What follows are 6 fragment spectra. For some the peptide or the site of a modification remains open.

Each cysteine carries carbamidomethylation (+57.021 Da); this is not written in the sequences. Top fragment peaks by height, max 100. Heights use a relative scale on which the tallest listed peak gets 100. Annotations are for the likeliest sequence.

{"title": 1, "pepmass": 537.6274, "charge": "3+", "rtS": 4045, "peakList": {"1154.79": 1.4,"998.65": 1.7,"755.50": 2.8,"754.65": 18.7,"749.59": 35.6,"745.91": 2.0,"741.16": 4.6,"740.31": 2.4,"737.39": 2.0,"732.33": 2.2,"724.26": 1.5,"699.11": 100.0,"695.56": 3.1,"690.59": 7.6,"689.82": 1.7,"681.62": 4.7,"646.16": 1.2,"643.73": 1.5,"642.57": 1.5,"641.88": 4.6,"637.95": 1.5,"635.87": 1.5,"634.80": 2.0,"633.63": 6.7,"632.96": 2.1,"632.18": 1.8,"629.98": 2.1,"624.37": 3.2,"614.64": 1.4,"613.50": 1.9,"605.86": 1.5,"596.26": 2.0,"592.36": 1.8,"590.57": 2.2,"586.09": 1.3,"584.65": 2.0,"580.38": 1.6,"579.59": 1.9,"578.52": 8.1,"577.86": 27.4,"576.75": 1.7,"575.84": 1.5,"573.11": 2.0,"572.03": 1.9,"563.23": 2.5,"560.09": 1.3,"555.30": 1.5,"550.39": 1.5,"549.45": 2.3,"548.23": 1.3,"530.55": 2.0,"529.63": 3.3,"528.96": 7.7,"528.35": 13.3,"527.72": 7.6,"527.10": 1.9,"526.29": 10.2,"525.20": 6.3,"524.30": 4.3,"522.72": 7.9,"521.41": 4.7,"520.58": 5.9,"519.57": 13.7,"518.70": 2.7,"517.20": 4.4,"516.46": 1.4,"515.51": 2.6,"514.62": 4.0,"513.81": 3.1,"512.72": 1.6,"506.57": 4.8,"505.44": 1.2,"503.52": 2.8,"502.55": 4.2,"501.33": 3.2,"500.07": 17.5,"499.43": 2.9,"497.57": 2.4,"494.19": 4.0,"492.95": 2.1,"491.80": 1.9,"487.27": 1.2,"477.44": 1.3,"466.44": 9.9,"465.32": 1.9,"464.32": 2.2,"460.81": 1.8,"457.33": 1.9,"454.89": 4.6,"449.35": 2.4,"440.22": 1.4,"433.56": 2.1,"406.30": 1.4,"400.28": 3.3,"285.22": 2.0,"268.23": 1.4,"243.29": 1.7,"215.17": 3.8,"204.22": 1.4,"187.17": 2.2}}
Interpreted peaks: 624.37 (y6) | 737.39 (y7 +L) | 449.35 (y8++ +C) | 549.45 (y10++ +VT) | 577.86 (y11++ +G) | 641.88 (y12++ +Q) | 699.11 (y13++ +N) | 466.44 (y13+++) | 749.59 (y14++ +T) | 215.17 (b2 +IT) | 596.26 (b6-NH3) | 500.07 (y9++ or y14+++)
Potential peptides: {"ITNQGVTCLHLAVGK": "99%"}
Backbone bonds with an ion: 8 of 14
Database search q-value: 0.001

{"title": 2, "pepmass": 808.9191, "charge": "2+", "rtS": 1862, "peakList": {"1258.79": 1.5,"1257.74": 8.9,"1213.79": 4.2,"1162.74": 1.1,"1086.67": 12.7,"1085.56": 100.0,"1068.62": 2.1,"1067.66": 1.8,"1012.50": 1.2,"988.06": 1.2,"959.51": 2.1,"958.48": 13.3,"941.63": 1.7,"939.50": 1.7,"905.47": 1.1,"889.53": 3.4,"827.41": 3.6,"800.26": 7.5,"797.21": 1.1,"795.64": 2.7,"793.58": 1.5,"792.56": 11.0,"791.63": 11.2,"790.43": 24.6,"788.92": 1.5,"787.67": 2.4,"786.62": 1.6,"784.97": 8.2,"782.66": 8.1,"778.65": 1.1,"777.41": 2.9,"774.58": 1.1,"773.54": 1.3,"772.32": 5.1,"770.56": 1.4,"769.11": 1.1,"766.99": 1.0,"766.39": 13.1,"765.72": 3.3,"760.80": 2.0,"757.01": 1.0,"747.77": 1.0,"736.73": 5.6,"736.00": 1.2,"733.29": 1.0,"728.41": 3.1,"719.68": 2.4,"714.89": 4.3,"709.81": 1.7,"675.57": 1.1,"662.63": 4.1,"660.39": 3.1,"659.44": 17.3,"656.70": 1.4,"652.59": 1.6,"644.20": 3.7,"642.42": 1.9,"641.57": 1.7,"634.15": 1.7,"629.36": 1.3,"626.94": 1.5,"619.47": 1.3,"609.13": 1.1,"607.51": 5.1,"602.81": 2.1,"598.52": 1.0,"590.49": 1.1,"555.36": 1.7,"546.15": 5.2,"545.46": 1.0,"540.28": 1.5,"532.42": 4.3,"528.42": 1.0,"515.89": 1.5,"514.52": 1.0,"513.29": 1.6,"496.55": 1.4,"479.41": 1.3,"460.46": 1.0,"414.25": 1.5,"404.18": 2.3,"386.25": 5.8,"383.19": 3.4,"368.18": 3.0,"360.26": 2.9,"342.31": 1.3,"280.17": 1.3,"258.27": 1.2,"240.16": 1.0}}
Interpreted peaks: 360.26 (y3 +NVK) | 659.44 (y6 +PSD) | 790.43 (y7 +M) | 889.53 (y8 +V) | 1085.56 (y10 +PV) | 1213.79 (y11 +K) | 607.51 (y11++) | 714.89 (y13++ +SQ) | 765.72 (y14++ +T) | 404.18 (b4) | 532.42 (b5 +K) | 728.41 (b7 +PV) | 827.41 (b8 +V) | 958.48 (b9 +M) | 1257.74 (b12 +PSD) | 1068.62 (y10-NH3) | 386.25 (b4-H2O) | 660.39 (y6 iso1) | 959.51 (b9 iso1) | 1086.67 (y10 iso1) | 1258.79 (b12 iso1)
Potential peptides: {"STSQKPVVMPSDNVK": "99%"}
Backbone bonds with an ion: 8 of 14
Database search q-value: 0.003

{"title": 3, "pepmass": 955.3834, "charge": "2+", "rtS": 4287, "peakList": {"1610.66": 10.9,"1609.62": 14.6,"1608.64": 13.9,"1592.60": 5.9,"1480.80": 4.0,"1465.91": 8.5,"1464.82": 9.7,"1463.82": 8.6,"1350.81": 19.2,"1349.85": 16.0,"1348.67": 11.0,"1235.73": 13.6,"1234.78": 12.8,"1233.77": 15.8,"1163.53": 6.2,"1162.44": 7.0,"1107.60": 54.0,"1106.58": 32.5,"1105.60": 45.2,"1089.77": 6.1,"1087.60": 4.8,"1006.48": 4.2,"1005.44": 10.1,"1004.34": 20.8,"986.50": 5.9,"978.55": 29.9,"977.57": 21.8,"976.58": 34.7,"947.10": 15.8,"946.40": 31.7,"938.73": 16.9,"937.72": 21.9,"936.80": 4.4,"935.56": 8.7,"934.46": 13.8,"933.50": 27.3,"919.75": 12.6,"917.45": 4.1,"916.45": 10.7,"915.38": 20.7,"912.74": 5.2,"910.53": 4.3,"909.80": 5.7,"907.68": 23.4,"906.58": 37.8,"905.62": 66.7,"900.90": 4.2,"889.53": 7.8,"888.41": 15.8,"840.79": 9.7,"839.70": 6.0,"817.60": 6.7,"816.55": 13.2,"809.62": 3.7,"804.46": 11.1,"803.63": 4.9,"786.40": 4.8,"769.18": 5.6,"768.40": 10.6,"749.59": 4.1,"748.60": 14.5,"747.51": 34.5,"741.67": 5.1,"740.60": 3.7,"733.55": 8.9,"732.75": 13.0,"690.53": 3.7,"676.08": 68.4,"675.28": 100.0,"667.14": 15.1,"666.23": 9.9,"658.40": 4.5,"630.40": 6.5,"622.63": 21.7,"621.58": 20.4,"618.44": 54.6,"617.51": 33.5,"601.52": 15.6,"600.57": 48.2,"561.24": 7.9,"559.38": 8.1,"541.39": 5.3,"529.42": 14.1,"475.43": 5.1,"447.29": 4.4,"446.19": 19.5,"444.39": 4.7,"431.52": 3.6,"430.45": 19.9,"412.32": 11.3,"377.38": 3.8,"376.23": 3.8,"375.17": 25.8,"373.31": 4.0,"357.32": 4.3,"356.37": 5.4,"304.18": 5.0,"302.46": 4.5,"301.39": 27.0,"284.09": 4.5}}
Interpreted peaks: 375.17 (y3 +VEK) | 976.58 (y9) | 1235.73 (y12 +SGD) | 1463.82 (y15 +GNG) | 1592.60 (y16 +E) | 675.28 (b7) | 444.39 (y4-H2O) | 559.38 (y5-H2O) | 618.44 (b6 or y12++) | 946.40 (precursor-H2O++) | 376.23 (y3 iso1) | 977.57 (y9 iso1) | 1464.82 (y15 iso1)
Potential peptides: {"SDDEGNGSGDENGVDSVEK": "90%"}
Backbone bonds with an ion: 5 of 18
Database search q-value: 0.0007

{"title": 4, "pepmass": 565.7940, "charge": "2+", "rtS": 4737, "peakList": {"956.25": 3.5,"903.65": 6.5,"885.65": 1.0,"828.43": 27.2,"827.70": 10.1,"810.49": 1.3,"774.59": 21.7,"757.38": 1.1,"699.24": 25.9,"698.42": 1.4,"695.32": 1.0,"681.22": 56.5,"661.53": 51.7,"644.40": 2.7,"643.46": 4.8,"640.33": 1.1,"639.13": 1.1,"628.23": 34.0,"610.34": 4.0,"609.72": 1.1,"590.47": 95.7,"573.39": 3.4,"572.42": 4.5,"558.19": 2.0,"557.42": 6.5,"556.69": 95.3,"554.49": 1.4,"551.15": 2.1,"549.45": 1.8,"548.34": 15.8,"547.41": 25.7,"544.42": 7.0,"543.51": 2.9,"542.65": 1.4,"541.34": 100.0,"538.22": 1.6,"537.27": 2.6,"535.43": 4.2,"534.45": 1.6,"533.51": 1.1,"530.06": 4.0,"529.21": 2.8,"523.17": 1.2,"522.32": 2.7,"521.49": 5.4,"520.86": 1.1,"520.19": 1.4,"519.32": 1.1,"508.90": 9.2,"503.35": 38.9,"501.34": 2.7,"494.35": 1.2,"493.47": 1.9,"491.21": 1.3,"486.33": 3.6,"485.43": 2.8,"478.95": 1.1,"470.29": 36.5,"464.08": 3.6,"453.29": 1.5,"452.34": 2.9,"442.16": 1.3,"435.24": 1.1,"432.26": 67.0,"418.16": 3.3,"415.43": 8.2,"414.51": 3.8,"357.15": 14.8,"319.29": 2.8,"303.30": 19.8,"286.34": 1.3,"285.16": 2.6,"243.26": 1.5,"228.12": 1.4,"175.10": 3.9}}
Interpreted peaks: 175.10 (y1 +R) | 661.53 (y5) | 774.59 (y6 +L) | 903.65 (y7 +E) | 357.15 (b3 +ARE) | 470.29 (b4 +L) | 827.70 (b7 +LDE) | 415.43 (y3-H2O) | 643.46 (y5-H2O) | 556.69 (precursor-H2O++)
Potential peptides: {"ARELLDEER": "99%"}
Backbone bonds with an ion: 5 of 8
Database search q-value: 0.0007

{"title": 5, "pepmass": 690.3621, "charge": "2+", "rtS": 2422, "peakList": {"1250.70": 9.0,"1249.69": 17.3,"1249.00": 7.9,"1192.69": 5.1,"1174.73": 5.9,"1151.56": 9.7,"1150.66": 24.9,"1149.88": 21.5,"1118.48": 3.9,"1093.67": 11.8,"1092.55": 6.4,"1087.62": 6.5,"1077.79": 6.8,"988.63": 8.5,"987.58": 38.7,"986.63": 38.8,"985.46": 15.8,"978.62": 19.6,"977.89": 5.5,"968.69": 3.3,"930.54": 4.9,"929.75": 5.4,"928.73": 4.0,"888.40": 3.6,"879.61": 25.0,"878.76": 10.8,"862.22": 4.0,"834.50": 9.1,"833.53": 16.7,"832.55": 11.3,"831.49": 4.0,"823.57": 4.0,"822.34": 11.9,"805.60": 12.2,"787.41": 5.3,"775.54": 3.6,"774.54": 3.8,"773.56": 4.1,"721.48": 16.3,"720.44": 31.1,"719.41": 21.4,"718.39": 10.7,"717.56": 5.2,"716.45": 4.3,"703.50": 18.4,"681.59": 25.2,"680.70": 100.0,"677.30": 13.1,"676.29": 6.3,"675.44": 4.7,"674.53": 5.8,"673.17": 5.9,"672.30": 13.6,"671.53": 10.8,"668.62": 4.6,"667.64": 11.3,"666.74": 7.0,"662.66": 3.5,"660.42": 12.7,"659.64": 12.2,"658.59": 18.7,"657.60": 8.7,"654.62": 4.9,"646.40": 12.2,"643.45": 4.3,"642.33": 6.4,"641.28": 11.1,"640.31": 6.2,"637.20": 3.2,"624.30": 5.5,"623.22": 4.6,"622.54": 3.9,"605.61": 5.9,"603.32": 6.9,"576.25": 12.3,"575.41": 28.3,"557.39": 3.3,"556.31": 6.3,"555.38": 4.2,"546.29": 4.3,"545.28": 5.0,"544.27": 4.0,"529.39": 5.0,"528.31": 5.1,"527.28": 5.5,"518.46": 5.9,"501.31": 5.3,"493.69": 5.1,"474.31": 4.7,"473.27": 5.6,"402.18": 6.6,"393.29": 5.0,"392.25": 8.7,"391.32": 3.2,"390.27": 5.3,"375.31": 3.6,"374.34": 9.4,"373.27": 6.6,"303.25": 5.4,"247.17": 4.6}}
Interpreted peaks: 303.25 (y2 +QR) | 390.27 (y3 +S) | 518.46 (y4 +Q) | 575.41 (y5 +G) | 805.60 (b7) | 1077.79 (b10 +GQS) | 374.34 (b3-NH3)
Potential peptides: {"RHPQGKTGQSQR": "65%", "other": "35%"}

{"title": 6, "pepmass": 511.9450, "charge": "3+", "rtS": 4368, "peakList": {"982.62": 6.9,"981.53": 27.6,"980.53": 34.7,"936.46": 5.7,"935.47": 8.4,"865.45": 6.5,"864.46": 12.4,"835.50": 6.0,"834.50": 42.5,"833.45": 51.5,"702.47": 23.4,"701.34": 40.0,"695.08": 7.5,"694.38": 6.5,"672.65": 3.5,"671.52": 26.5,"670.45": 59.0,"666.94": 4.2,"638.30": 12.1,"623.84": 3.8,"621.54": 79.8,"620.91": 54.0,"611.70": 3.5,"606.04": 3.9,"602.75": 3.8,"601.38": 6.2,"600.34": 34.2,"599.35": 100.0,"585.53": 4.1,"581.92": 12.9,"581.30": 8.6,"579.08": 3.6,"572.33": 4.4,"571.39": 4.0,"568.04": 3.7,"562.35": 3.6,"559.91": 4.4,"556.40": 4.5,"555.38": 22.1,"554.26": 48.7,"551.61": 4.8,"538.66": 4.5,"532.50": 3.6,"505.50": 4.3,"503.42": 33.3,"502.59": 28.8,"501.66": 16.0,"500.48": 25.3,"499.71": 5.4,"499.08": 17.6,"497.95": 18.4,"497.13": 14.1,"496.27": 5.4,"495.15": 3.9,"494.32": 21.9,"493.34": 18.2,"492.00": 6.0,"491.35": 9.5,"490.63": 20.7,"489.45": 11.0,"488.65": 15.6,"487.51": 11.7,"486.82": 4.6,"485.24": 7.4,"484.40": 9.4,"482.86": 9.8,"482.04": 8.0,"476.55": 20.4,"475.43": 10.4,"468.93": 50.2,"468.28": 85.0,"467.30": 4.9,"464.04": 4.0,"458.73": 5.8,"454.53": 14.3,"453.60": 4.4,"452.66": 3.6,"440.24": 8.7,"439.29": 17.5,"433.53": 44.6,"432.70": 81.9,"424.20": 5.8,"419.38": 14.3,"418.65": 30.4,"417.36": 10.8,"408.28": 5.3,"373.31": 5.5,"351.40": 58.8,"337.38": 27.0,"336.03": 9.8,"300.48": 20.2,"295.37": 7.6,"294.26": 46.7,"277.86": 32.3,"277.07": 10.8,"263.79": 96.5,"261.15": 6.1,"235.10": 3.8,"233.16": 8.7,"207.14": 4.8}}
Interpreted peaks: 599.35 (y5) | 670.45 (y6 +A) | 336.03 (y6++) | 833.45 (y7 +Y) | 417.36 (y7++) | 980.53 (y8 +F) | 490.63 (y8++) | 497.13 (b4) | 554.26 (b5 +G) | 277.86 (b5++) | 701.34 (b6 +F) | 351.40 (b6++) | 864.46 (b7 +Y) | 432.70 (b7++) | 935.47 (b8 +A) | 468.28 (b8++) | 694.38 (b12++) | 235.10 (b2-H2O) | 555.38 (b5 iso1) | 600.34 (y5 iso1) | 671.52 (y6 iso1) | 702.47 (b6 iso1) | 865.45 (b7 iso1) | 936.46 (b8 iso1) | 981.53 (y8 iso1)
Potential peptides: {"DHPFGFYAKPVKK": "80%", "other": "20%"}

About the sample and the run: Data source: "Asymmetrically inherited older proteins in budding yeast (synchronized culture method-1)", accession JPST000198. This sample is of Saccharomyces cerevisiae origin. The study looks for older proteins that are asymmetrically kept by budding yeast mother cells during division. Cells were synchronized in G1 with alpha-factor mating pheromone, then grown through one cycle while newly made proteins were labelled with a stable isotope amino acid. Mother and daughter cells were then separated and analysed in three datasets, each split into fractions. The protein sample was treated with trypsin for digestion. Which instrument? LTQ Orbitrap. Fragment masses are of low resolution, good to about 0.5 m/z.